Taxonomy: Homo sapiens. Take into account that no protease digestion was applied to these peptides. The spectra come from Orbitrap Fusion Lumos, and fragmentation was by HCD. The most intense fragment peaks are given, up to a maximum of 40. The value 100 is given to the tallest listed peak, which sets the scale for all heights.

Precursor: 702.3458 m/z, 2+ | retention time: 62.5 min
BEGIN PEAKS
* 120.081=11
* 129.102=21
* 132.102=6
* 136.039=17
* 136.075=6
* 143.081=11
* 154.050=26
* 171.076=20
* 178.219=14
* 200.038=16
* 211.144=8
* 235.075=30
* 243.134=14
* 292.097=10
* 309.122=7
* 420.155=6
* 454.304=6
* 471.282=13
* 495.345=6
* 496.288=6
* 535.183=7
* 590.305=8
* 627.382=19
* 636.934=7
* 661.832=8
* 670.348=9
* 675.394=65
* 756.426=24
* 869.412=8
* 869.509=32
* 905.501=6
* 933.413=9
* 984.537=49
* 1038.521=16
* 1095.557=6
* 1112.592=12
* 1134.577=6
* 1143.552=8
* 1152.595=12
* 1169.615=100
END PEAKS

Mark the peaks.
132.10 [y(1) +L], 471.28 [y(4) +PLE], 627.38 [y(5) +R], 756.43 [y(6) +E], 869.51 [y(7) +L], 984.54 [y(8) +D], 1112.59 [y(9) +Q], 1169.62 [y(10) +G], 235.08 [b(2) +SM(+15.99)], 292.10 [b(3) +G], 420.16 [b(4) +Q], 535.18 [b(5) +D], 933.41 [b(8) +LER], 1143.55 [b(10) +PL], 243.13 [y(2)-H2O], 1152.60 [y(10)-NH3], 171.08 [b(2)-CH4SO], 869.41 [b(8)-CH4SO], 670.35 [p-CH4SO(2+)], 211.14 [int(PL)], 496.29 [int(LERP)]

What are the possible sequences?
SM(+15.99)GQDLERPLEL (high, 99%)